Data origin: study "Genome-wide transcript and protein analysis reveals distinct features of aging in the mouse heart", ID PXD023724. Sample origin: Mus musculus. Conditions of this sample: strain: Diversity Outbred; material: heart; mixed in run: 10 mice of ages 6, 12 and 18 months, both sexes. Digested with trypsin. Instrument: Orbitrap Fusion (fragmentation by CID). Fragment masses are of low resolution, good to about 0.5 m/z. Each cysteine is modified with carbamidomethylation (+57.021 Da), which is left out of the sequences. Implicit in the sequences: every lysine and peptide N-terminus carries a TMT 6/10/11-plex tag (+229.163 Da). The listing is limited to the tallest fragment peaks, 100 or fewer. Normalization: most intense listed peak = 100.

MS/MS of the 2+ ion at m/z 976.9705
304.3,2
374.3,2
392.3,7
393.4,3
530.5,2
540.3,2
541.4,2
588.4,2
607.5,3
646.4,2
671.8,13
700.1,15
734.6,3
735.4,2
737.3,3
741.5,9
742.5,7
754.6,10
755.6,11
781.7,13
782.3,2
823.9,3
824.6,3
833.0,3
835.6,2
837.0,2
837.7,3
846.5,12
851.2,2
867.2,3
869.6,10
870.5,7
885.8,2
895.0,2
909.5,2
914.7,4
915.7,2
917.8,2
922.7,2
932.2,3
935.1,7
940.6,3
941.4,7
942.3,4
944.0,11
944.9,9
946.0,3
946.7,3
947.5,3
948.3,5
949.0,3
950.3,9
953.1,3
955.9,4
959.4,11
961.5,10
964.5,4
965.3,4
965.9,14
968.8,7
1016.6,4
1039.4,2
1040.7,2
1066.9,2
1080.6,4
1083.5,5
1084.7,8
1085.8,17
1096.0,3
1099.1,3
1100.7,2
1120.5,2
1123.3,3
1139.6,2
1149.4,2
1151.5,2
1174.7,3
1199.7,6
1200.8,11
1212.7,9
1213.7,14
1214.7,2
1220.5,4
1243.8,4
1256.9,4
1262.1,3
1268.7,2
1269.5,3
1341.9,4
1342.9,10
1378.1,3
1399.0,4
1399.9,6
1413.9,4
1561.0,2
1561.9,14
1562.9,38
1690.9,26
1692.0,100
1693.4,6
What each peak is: 392.3: y3 +EPF, 741.5: y6 +EGY, 869.6: y7 +Q, 1199.7: y10 +CGL, 393.4: b1 +Y, 540.3: b2 +F, 754.6: b4 +TI, 914.7: b5 +C, 1084.7: b7 +GL, 1212.7: b8 +Q, 1341.9: b9 +E, 1561.9: b11 +GY, 1690.9: b12 +E, 374.3: y3-H2O, 964.5: y8-H2O, 870.5: y7 isotope, 915.7: b5 isotope
Shortlist:
- YFTICGLQEGYEPF (confidence 99%)
Formula: C89[13C]4H130N17[15N]O26S; Calculated mass: 1951.9229 Da; Precursor error: +1.8 ppm; Protein match: Ryanodine receptor 2 (Ryr2, E9Q401); Protein positions: 1226-1239; Measured neutral mass: 1951.926 Da; Order not shown by the fragments: T3-I4, G6-L7, G10-Y11, P13-F14